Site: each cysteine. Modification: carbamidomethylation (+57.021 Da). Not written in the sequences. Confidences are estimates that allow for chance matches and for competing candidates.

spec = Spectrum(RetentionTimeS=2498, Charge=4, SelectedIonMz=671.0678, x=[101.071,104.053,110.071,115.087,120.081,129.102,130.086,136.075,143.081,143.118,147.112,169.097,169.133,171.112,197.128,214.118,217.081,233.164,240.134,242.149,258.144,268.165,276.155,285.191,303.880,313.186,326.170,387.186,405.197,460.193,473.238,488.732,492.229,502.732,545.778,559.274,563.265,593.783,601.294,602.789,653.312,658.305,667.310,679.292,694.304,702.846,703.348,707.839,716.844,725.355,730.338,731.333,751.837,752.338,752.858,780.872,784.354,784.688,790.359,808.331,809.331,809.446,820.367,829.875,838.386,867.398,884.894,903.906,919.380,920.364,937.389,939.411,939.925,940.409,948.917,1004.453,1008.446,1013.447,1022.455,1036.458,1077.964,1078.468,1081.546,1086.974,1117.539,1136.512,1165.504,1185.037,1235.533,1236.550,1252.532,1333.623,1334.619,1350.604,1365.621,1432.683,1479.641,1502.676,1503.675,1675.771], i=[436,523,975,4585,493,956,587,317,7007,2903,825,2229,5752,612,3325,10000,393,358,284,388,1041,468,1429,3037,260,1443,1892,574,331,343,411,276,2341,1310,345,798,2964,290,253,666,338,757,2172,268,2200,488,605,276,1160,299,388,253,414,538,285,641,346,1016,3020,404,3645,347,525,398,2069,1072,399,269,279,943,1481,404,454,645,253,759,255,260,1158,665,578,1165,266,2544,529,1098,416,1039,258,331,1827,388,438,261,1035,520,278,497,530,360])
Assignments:
147.112: y1
276.155: y2
405.197: y3
492.229: y4
563.265: y5
694.304: y6
809.331: y7
937.389: y8
1036.458: y9
1165.504: y10
1252.532: y11
1365.621: y12
1502.676: y13
751.837: y13²⁺
820.367: y14²⁺
884.894: y15²⁺
948.917: y16²⁺
1022.455: y17²⁺
1086.974: y18²⁺
1136.512: y19²⁺
1185.037: y20²⁺
790.359: y20³⁺
143.081: b2
214.118: b3
313.186: b4
129.102: y1-H2O
130.086: y1-NH3
258.144: y2-H2O
387.186: y3-H2O
919.380: y8-H2O
920.364: y8-NH3
460.193: y8-H2O²⁺
940.409: y16-NH3²⁺
1013.447: y17-H2O²⁺
1077.964: y18-H2O²⁺
1078.468: y18-NH3²⁺
115.087: a2
285.191: a4
143.118: AV-CO internal
169.133: VP-CO internal
171.112: AV internal
197.128: VP internal
217.081: SE internal
242.149: AAV internal
268.165: AVP internal
326.170: PVE internal
473.238: PVEF internal
601.294: PVEFQ internal
730.338: PVEFQE internal
101.071: Imm-Q
104.053: Imm-M
110.071: Imm-H
120.081: Imm-F
752.338: y13²⁺+i
1503.675: y13+i
Best match: AAAVPVEFQEHHLSEVQN[Deamidated]MASEEK
Probability: 99%
Cleavages seen: 22 of 23; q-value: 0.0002; Measured neutral mass: 2680.242 Da; Order taken from the database: none

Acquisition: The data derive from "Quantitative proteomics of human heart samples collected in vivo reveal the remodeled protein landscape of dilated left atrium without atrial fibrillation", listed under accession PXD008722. The sample originates from Homo sapiens. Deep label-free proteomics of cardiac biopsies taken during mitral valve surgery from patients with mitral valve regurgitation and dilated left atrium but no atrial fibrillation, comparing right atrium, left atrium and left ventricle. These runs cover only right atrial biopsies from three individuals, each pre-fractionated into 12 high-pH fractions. The sample: material: right atrium biopsy; clinical group: mitral valve regurgitation; fraction: 12. Proteolytic enzyme: trypsin. These are HCD spectra acquired on Q Exactive.